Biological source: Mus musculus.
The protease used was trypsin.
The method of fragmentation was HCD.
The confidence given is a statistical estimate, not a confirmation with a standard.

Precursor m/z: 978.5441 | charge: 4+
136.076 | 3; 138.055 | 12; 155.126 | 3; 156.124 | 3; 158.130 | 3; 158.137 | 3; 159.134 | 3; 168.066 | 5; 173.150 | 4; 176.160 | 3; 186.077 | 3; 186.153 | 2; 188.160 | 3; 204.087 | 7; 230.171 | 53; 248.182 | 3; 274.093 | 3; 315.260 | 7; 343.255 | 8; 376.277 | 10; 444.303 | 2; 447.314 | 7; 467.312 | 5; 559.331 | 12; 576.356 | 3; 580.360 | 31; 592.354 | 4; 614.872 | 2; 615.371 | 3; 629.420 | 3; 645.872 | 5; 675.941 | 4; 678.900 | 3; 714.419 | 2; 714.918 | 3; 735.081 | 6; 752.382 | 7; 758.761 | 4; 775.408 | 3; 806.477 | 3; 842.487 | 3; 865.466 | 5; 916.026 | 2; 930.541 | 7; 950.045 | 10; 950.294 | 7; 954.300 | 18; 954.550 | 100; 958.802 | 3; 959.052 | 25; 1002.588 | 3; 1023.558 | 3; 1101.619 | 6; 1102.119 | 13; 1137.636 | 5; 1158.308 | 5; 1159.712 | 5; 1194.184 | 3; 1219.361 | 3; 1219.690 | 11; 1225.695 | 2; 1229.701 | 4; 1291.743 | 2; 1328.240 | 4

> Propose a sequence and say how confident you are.
(tmt)-ITDSEASK(tmt)PK(tmt)DVQDAIAQS(ph)PEK(tmt)EAK(tmt)
Match confidence: 99%

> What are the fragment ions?
376.28: y1 +K(tmt) | 447.31: y2 +A | 576.36: y3 +E | 467.31: y4²⁺ +K(tmt) | 1159.71: y6 +PE | 580.36: y6²⁺ | 343.26: b1 +(tmt)-I | 444.30: b2 +T | 559.33: b3 +D | 775.41: b5 +SE | 645.87: b8²⁺ +ASK(tmt) | 930.54: b11²⁺ +PK(tmt)D | 1101.62: b14²⁺ +VQD | 614.87: y7-H3PO4²⁺ | 678.90: y8-H3PO4²⁺ | 714.42: y9-H3PO4²⁺ | 806.48: y11-H3PO4²⁺ | 315.26: a1 | 230.17: whole tag | 615.37: y7-H3PO4²⁺ M+1 | 714.92: y9-H3PO4²⁺ M+1 | 1102.12: b14²⁺ M+1

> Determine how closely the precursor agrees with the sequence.
Theoretical m/z 978.5401; mass error +4.0 ppm.

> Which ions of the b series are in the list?
b1, b2, b3, b5, b8, b11 and b14.